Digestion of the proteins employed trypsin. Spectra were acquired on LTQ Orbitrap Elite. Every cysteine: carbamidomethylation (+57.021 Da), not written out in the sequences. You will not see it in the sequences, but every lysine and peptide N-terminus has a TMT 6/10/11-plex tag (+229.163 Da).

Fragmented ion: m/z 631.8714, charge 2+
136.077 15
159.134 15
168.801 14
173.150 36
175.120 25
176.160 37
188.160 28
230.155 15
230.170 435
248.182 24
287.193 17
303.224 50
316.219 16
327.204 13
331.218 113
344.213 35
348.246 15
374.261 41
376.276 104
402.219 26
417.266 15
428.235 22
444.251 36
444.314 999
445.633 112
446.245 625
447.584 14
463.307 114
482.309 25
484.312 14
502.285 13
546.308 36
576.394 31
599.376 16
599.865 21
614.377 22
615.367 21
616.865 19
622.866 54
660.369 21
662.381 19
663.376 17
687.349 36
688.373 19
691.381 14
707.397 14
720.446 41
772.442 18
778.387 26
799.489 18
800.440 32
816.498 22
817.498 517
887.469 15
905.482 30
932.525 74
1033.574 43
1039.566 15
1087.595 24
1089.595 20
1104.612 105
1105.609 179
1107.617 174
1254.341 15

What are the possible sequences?
TDPSGLSK (0.99)

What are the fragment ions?
376.276 -> y1; 463.307 -> y2; 576.394 -> y3; 720.446 -> y5; 817.498 -> y6; 932.525 -> y7; 331.218 -> b1; 446.245 -> b2; 687.349 -> b5; 800.440 -> b6; 887.469 -> b7; 799.489 -> y6-H2O; 428.235 -> b2-H2O; 303.224 -> a1; 772.442 -> a6; 622.866 -> prec-H2O++; 230.170 -> whole tag

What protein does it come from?
CD166 antigen (Alcam, O35112), residues 424 to 431.

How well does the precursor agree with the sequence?
Computed m/z 631.8715, giving -0.1 ppm error.

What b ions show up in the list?
b1, b2, b5, b6 and b7.

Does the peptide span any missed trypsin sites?
None.